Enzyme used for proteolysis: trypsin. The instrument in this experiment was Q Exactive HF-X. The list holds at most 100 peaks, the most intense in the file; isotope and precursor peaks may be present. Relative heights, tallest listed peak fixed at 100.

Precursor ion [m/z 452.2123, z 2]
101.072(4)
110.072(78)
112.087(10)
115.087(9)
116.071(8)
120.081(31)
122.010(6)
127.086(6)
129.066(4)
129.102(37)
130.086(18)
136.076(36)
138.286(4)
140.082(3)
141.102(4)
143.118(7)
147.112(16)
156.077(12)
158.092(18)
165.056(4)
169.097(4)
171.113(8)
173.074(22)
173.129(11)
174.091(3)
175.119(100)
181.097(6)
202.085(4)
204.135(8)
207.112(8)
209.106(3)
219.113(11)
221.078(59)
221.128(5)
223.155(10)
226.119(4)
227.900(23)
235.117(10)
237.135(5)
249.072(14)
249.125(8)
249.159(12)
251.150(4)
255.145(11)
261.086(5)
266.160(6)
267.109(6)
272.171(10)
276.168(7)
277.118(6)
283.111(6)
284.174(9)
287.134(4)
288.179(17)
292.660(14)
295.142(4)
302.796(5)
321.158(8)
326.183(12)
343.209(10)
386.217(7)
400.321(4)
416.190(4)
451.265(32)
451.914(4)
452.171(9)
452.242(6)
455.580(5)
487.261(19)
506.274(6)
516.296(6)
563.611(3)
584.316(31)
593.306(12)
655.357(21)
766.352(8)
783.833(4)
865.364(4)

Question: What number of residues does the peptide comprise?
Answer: Residue count: 8.

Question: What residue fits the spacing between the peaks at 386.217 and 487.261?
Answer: Measured gap 101.044 versus residue mass 101.048: a match to threonine (T).

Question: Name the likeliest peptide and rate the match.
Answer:
* C[+45.9877]VAPTNPR	almost certain, 99%

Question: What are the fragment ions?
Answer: 175.119 (y1), 272.171 (y2), 386.217 (y3), 487.261 (y4), 584.316 (y5), 292.660 (y5++), 655.357 (y6), 249.072 (b2), 158.092 (y1-NH3), 255.145 (y2-NH3), 122.010 (a1), 221.078 (a2), 112.087 (imm(R-NH3))